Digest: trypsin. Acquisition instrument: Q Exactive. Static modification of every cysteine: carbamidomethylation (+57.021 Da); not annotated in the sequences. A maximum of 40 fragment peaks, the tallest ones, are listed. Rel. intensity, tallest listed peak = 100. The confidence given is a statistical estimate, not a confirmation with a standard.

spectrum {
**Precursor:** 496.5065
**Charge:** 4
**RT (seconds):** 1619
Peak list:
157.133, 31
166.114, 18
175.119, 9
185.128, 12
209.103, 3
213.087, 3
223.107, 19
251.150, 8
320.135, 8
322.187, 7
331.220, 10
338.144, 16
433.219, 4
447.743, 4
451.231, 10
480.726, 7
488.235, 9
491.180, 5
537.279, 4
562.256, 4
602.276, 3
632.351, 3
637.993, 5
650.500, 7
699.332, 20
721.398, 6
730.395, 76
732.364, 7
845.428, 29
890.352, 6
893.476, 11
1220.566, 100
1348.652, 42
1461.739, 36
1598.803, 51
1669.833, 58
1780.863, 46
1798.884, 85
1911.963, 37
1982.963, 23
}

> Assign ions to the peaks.
175.119 y1; 331.220 y2; 166.114 y2(2+); 730.395 y6; 845.428 y7; 480.726 y8(2+); 562.256 y9(2+); 1220.566 y10; 1348.652 y11; 1461.739 y12; 1598.803 y13; 1669.833 y14; 1798.884 y15; 1911.963 y16; 637.993 y16(3+); 185.128 b2; 602.276 y10-17(2+); 1780.863 y15-18; 157.133 a2; 209.103 internal-AH; 251.150 internal-HL; 320.135 internal-EAH-18; 322.187 internal-AHL; 338.144 internal-EAH; 451.231 internal-LEAH

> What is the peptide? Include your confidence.
ALEAHLKPYDDGVQDRR
Certainty: confident
Could also be: none

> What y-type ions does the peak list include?
y1, y2, y6, y7, y8, y9, y10, y11, y12, y13, y14, y15 and y16.

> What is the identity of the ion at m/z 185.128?
The ion observed at m/z 185.128 is b2. It represents the first 2 residues (AL), charge 1+.

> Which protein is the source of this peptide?
Sodium/potassium-transporting ATPase subunit beta (LOC113057876, A0A6P6L9I3, Carassius auratus), residues 171 to 187 (other genes whose proteins hold it: 2).